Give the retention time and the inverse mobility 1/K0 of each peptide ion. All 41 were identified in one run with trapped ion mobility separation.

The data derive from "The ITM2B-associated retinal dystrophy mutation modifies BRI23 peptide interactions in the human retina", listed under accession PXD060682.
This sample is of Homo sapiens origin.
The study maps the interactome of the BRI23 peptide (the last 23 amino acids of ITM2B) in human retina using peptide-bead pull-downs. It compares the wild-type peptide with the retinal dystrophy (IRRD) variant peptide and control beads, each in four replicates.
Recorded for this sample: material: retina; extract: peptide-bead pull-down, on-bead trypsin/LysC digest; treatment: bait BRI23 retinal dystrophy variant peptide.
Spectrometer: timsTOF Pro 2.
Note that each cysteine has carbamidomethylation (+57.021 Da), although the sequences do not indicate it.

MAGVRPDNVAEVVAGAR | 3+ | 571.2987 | 27.2 min | 0.864
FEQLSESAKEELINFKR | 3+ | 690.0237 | 29.2 min | 0.966
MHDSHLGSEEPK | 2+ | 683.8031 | 6.1 min | 0.967
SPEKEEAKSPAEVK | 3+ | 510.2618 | 5.7 min | 0.817
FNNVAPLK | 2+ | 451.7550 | 15.5 min | 0.808
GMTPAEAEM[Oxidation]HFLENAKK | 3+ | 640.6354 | 30.9 min | 0.875
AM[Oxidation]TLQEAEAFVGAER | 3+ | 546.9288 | 37.0 min | 0.854
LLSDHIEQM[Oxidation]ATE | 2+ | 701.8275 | 25.3 min | 0.967
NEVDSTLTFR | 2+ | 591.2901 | 22.1 min | 0.906
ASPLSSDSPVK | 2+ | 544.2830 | 13.3 min | 0.868
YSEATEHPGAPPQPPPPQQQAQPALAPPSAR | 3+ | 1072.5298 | 21.7 min | 1.068
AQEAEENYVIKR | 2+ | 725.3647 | 12.4 min | 1.027
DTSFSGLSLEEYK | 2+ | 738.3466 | 32.1 min | 1.033
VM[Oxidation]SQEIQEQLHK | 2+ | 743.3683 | 17.3 min | 1.043
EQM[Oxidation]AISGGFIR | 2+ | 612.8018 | 27.8 min | 0.911
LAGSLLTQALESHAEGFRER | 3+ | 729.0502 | 35.1 min | 0.994
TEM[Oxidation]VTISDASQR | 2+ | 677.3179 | 12.7 min | 0.966
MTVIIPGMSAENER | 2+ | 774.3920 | 32.4 min | 1.045
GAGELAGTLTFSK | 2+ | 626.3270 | 27.5 min | 0.940
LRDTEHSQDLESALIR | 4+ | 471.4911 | 21.5 min | 0.778
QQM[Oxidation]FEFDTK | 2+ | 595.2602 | 19.5 min | 0.921
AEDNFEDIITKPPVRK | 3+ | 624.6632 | 26.0 min | 0.850
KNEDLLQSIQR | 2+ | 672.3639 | 21.5 min | 0.967
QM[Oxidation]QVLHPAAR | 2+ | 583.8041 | 11.5 min | 0.905
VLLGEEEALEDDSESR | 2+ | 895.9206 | 26.2 min | 1.107
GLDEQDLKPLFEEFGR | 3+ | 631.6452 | 40.3 min | 0.837
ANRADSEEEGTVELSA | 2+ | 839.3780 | 15.9 min | 1.031
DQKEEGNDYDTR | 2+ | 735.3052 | 5.8 min | 0.971
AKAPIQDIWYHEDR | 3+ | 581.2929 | 24.0 min | 0.850
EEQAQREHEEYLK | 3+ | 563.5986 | 7.9 min | 0.810
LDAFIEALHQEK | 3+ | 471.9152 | 29.9 min | 0.818
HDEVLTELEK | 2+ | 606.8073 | 19.3 min | 0.926
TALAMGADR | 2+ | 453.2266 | 11.7 min | 0.830
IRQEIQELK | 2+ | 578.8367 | 12.0 min | 0.924
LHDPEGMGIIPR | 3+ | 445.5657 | 23.1 min | 0.764
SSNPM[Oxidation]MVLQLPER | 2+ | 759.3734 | 35.5 min | 1.011
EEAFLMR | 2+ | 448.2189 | 21.8 min | 0.797
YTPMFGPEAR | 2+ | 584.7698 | 23.2 min | 0.891
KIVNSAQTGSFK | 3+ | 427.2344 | 9.3 min | 0.756
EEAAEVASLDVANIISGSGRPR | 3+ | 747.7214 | 38.1 min | 1.003
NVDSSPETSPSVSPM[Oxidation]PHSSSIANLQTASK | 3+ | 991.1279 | 23.8 min | 1.056